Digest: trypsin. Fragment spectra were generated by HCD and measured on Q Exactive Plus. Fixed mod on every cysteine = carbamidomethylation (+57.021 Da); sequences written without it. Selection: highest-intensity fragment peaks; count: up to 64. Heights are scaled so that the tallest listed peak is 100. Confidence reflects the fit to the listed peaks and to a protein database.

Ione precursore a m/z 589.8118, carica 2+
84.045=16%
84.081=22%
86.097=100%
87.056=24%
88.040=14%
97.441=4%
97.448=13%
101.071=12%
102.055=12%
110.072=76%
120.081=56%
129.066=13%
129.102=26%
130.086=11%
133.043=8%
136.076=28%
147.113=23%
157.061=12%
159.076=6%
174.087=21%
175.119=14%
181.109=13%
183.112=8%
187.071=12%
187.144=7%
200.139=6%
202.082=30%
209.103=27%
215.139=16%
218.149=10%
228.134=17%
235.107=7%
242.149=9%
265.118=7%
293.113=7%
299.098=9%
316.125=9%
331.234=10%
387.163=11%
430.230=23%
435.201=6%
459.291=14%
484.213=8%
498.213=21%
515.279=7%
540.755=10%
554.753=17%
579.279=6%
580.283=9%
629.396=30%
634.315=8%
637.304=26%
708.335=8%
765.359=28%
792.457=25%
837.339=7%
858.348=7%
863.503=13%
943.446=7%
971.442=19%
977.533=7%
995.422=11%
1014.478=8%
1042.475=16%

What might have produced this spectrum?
{"NSNAYGIGALAK": "firm, 99%"}

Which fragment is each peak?
84.081 = imm. K-NH3, 86.097 = imm. L/I, 87.056 = a1, 129.102 = y1-H2O, 130.086 = y1-NH3, 136.076 = imm. Y, 147.113 = y1, 174.087 = a2, 200.139 = y2-H2O, 202.082 = b2, 218.149 = y2, 228.134 = int GIG, 242.149 = int IGA, 299.098 = b3-NH3, 316.125 = b3, 331.234 = y3, 387.163 = b4, 459.291 = y5, 629.396 = y7, 792.457 = y8, 863.503 = y9, 977.533 = y10

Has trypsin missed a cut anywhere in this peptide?
None.